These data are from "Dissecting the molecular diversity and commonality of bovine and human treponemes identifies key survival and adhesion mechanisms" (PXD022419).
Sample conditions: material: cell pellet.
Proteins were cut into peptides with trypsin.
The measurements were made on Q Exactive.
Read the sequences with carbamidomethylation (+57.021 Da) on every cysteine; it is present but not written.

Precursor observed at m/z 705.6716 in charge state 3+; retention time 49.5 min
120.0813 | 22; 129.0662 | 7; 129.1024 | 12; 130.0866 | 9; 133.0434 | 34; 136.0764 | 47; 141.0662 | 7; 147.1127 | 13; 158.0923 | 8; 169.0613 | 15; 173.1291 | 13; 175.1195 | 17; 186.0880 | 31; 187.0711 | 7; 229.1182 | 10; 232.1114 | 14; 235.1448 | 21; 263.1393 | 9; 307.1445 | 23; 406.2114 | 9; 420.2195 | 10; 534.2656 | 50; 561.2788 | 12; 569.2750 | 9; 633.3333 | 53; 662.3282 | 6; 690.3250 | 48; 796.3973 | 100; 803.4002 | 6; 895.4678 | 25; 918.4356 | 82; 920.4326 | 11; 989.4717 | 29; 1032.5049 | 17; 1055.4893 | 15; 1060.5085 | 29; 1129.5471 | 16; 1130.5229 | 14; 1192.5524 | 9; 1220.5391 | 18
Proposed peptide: RFQEEIDAACVYVNASSR
Reliability: 99%
PTMs: only the fixed ones | Backbone bonds with an ion: 12 of 17 | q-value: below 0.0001 | Order taken from the database: R1-E4, A15-S17
Fragment assignments: {"120.0813": "Imm-F", "133.0434": "Imm-C(cam)", "136.0764": "Imm-Y", "158.0923": "y1-NH3", "175.1195": "y1", "186.0880": "internal-NA", "187.0711": "internal-DA", "229.1182": "internal-ID", "235.1448": "internal-VY-CO", "263.1393": "internal-VY", "420.2195": "y4", "534.2656": "y5", "561.2788": "b4", "633.3333": "y6", "662.3282": "a5", "690.3250": "b5", "796.3973": "y7", "803.4002": "b6", "895.4678": "y8", "918.4356": "b7", "989.4717": "b8", "1055.4893": "y9", "1060.5085": "b9", "1192.5524": "a10", "1220.5391": "b10"}